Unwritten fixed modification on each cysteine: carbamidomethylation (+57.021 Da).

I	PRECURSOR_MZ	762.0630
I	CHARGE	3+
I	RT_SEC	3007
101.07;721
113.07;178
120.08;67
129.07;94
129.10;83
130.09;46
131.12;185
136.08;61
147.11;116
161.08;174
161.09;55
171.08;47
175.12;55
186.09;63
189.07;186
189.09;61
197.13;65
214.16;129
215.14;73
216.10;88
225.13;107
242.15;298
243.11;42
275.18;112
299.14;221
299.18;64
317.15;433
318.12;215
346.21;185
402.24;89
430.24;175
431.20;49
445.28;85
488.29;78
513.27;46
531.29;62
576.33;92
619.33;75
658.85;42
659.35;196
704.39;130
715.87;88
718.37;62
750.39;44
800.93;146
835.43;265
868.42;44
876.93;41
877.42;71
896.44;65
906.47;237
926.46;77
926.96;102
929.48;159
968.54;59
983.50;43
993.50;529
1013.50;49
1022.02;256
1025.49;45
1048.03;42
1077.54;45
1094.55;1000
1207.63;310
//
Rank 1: LQGQGEAGINGGPHGDLYVVFR (highly likely)
Elemental formula: C101H154N30O31
Calculated monoisotopic mass: 2283.1396 Da
Mass error: +12.0 ppm
Intensity explained: 32%
From protein: Chaperone protein DnaJ (dnaJ, A0A2R7ZZS2)
Taxon: Carnobacterium divergens
Precursor neutral mass: 2283.167 Da
Residues the ladder does not order: L1-Q2, G5-A7, G8-I9, G11-H14, G15-F21
Fragment matches: 101.07 (Q immonium); 120.08 (F immonium); 136.08 (Y immonium); 175.12 (y_1); 214.16 (a_2); 225.13 (b_2-NH3); 242.15 (b_2); 243.11 (GQG internal); 299.18 (b_3); 658.85 (y_12^2); 715.87 (y_13^2); 800.93 (y_15^2); 929.48 (y_18^2); 968.54 (y_8); 993.50 (y_19^2); 1013.50 (y_20-NH3^2); 1022.02 (y_20^2); 1077.54 (y_21-NH3^2)
Probably mixed in: TSQITSAMQMVAGAK [z=2] - 147.11 (y_1); 189.09 (b_2); 275.18 (y_3); 317.15 (b_3); 346.21 (y_4); 430.24 (b_4); 445.28 (y_5); 531.29 (b_5); 576.33 (y_6); 704.39 (y_7); 835.43 (y_8); 906.47 (y_9); 1094.55 (y_11); 1207.63 (y_12)

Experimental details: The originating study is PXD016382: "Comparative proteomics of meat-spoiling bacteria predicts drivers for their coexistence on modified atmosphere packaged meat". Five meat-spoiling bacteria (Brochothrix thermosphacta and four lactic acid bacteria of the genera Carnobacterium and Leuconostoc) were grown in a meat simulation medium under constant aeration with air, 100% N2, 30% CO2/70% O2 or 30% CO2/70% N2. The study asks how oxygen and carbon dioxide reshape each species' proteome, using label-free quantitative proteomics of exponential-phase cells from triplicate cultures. Experimental condition: material: bacterial cells; medium: meat simulation medium; time: exponential growth phase. The sample was digested using trypsin. Note that the data were acquired on Q Exactive HF-X with HCD fragmentation.